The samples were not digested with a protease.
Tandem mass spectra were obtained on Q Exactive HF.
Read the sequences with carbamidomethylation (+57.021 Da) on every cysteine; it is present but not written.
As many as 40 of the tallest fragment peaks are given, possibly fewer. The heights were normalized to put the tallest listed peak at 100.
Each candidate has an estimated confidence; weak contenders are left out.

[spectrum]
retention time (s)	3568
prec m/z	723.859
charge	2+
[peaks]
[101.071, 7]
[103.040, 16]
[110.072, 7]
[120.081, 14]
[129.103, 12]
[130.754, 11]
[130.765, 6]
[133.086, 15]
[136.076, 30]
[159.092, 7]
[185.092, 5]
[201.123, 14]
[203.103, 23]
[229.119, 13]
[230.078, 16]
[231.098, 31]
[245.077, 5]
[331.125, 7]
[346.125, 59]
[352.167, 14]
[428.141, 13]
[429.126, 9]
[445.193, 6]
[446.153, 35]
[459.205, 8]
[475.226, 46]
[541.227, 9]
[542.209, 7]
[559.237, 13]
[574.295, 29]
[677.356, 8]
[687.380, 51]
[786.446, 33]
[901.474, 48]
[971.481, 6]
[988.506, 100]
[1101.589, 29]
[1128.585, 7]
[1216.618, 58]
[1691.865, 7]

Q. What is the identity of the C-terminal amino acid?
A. It is aspartate (D).

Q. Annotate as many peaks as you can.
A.
- y4, 475.226
- y5, 574.295
- y6, 687.380
- y7, 786.446
- y8, 901.474
- y9, 988.506
- y10, 1101.589
- y11, 1216.618
- b2, 231.098
- b3, 346.125
- b4, 459.205
- b10, 1128.585
- y9-NH3, 971.481
- a2, 203.103
- int LS, 201.123
- int DL, 229.119
- int ED, 245.077
- int EDLS, 445.193
- Q immonium, 101.071

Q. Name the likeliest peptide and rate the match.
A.
1. TEDLSDVLVRQGD 99%